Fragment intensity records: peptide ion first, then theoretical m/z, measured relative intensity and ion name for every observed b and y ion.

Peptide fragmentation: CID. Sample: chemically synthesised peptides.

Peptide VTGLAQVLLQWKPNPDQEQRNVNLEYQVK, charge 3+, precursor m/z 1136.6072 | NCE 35
537.303 7 y4
553.796 3 y9(2+)
570.325 3 b6
666.346 4 y5
669.393 4 b7
695.875 5 y11(2+)
760.397 1 y12(2+)
779.430 3 y6
782.477 7 b8
824.426 28 y13(2+)
893.473 5 y7
895.561 8 b9
930.466 12 y15(2+)
987.487 6 y16(2+)
992.541 3 y8
1009.539 2 b18(2+)
1023.620 11 b10
1036.014 100 y17(2+)
1073.568 2 b19(2+)
1100.061 39 y18(2+)
1106.584 4 y9
1151.619 2 b20(2+)
1193.101 46 y19(2+)
1208.640 3 b21(2+)
1209.699 12 b11
1257.130 20 y20(2+)
1258.174 11 b22(2+)
1262.685 2 y10
1313.672 31 y21(2+)
1315.196 5 b23(2+)
1337.794 3 b12
1370.214 46 y22(2+)
1371.738 22 b24(2+)
1390.744 3 y11
1419.749 20 y23(2+)
1434.847 1 b13
1436.259 19 b25(2+)
1483.778 13 y24(2+)
1517.791 8 b26(2+)
1519.296 11 y25(2+)
1519.786 16 y12
1548.890 3 b14
1581.820 14 b27(2+)
1631.354 9 b28(2+)
1647.845 5 y13
1760.969 6 b16
1762.872 3 y14

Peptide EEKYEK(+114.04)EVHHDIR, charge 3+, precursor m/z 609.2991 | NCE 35
175.119 2 y1
270.648 2 y4(2+)
288.203 100 y2
339.178 3 y5(2+)
388.712 6 y6(2+)
403.230 2 y3
540.289 6 y4
550.251 1 b4
574.302 4 y8(2+)
575.275 3 b8(2+)
638.823 2 y9(2+)
643.804 2 b9(2+)
677.348 4 y5
679.293 1 b5
712.334 2 b10(2+)
720.355 5 y10(2+)
769.847 54 b11(2+)
776.416 1 y6
784.402 3 y11(2+)
826.389 2 b12(2+)

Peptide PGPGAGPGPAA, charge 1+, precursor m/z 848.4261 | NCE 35
258.145 6 y3
315.166 2 y4
380.193 6 b5
412.219 36 y5
437.214 8 b6
469.241 30 y6
534.267 1 b7
540.278 7 y7
591.289 5 b8
597.299 5 y8
688.341 2 b9
694.352 100 y9
751.373 15 y10
759.378 29 b10

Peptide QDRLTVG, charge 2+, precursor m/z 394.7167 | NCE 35
175.108 35 y2
307.666 12 b5(2+)
357.201 100 b6(2+)
513.278 6 b4
545.341 12 y5
614.326 65 b5

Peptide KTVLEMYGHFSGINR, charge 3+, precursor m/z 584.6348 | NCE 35
175.119 1 y1
230.150 1 b2
289.162 2 y2
402.246 2 y3
415.717 7 y7(2+)
442.302 1 b4
444.228 4 y8(2+)
459.267 9 y4
461.739 1 b8(2+)
525.759 5 y9(2+)
530.268 11 b9(2+)
546.299 27 y5
571.345 6 b5
591.280 9 y10(2+)
603.802 5 b10(2+)
647.318 8 b11(2+)
655.801 15 y11(2+)
675.829 3 b12(2+)
693.368 27 y6
702.385 3 b6
712.343 14 y12(2+)
732.371 2 b13(2+)
761.877 46 y13(2+)
789.393 2 b14(2+)
812.401 100 y14(2+)
830.427 5 y7
865.449 2 b7
887.448 7 y8
922.470 5 b8
1050.512 4 y9
1059.529 1 b9
1181.552 1 y10

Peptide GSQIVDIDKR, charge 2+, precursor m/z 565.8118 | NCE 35
175.119 14 y1
273.119 33 b3
303.214 100 y2
323.680 3 y5(2+)
373.214 3 y6(2+)
386.203 21 b4
418.241 10 y3
429.756 13 y7(2+)
478.756 5 b9(2+)
485.272 61 b5
493.785 24 y8(2+)
531.325 33 y4
537.301 17 y9(2+)
600.299 13 b6
646.352 58 y5
713.383 23 b7
745.420 99 y6
828.410 29 b8
858.504 40 y7
956.505 5 b9
986.563 1 y8

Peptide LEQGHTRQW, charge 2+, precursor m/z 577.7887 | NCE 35
205.097 3 y1
243.134 15 b2
333.156 9 y2
364.185 21 y5(2+)
371.193 12 b3
392.696 6 y6(2+)
411.714 21 b7(2+)
428.214 6 b4
456.725 56 y7(2+)
475.744 100 b8(2+)
489.257 44 y3
521.247 24 y8(2+)
565.273 38 b5
590.305 62 y4
666.321 18 b6
727.363 41 y5
784.385 79 y6
822.422 47 b7
912.443 29 y7
950.480 6 b8

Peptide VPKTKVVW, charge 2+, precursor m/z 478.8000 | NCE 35
197.128 3 b2
205.097 12 y1
304.166 5 y2
325.223 2 b3
327.221 5 b6(2+)
376.755 7 b7(2+)
380.739 21 y6(2+)
426.271 1 b4
429.266 100 y7(2+)
531.329 1 y4
554.366 2 b5
632.377 9 y5
653.434 10 b6
752.503 20 b7
760.472 13 y6
857.524 6 y7

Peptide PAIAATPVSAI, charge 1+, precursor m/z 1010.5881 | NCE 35
353.218 6 b4
389.239 1 y4
424.255 10 b5
486.292 62 y5
525.303 67 b6
587.340 27 y6
622.356 8 b7
658.377 6 y7
721.424 44 b8
729.414 12 y8
808.456 44 b9
842.498 11 y9
879.493 100 b10

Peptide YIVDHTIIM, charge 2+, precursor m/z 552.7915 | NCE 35
263.142 40 y2
277.155 11 b2
376.223 2 b3
421.724 9 b7(2+)
477.274 1 y4
478.266 27 b8(2+)
628.309 2 b5
729.357 7 b6
828.428 31 y7
842.441 97 b7
955.525 100 b8

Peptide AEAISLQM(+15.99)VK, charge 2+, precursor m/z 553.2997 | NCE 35
201.087 19 b2
246.181 5 y2
272.124 35 b3
361.199 2 y6(2+)
385.208 30 b4
393.217 13 y3
417.741 5 y7(2+)
453.260 21 y8(2+)
472.240 10 b5
517.781 8 y9(2+)
521.275 63 y4
585.324 12 b6
634.359 21 y5
713.383 7 b7
721.391 100 y6
834.475 22 y7
860.418 8 b8
905.512 25 y8
959.487 22 b9

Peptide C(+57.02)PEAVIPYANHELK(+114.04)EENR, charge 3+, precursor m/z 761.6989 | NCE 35
258.091 7 b2
289.162 6 y2
387.133 12 b3
395.196 4 y5(2+)
418.204 6 y3
458.170 13 b4
516.259 4 y7(2+)
547.247 7 y4
557.239 18 b5
584.789 10 y8(2+)
626.793 6 b11(2+)
641.810 16 y9(2+)
670.323 22 b6
677.329 15 y10(2+)
691.314 10 b12(2+)
747.856 12 b13(2+)
789.385 9 y5
807.387 100 y12(2+)
863.929 45 y13(2+)
868.925 4 b14(2+)
902.469 12 y6
913.463 35 y14(2+)
930.439 3 b8
933.446 5 b15(2+)
948.982 26 y15(2+)
997.967 10 b16(2+)
1001.476 2 b9
1013.503 39 y16(2+)
1031.512 14 y7
1054.989 4 b17(2+)
1062.029 4 y17(2+)
1115.519 1 b10
1168.571 3 y8
1282.613 2 y9
1353.651 1 y10
1613.767 2 y12